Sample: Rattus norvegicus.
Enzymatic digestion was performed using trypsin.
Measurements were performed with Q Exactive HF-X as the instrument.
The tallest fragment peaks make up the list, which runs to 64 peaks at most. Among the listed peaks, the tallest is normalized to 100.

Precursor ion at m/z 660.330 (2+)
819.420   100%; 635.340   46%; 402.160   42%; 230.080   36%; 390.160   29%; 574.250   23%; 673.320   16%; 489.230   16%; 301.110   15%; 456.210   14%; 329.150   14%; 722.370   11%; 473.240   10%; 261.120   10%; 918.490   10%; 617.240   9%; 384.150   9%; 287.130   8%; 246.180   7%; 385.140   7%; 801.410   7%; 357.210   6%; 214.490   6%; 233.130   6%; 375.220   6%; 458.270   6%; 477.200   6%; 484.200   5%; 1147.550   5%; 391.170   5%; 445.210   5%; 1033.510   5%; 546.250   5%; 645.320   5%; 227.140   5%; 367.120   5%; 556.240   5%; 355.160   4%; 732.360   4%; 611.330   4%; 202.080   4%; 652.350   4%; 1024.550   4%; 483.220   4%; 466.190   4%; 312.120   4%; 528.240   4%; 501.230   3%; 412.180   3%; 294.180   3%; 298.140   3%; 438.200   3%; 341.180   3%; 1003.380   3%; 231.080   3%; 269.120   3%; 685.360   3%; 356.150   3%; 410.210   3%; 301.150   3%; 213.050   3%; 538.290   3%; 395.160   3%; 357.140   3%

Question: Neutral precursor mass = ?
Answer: Result 1318.645 Da; calc: (m/z − 1.00728) × 2.

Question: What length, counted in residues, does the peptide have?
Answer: Length: 12 residues.

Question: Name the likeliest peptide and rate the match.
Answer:
- TANDVPSPYEVK (high, 99%)

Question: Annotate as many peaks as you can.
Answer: y2 = 246.180, int. PY = 261.120, b3-H2O = 269.120, b3 = 287.130, int. AND = 301.110, y3-H2O = 357.210, y3 = 375.220, b4-H2O = 384.150, b4-NH3 = 385.140, b4 = 402.160, y7²⁺ = 410.210, b5-H2O = 483.220, b5-NH3 = 484.200, int. PYEV = 489.230, b5 = 501.230, y4 = 538.290, int. PSPYE = 574.250, y5 = 635.340, int. PSPYEV = 673.320, y6 = 722.370, y7-H2O = 801.410, y7 = 819.420, y8 = 918.490, y9 = 1033.510, y10 = 1147.550

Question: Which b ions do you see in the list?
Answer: b3, b4 and b5.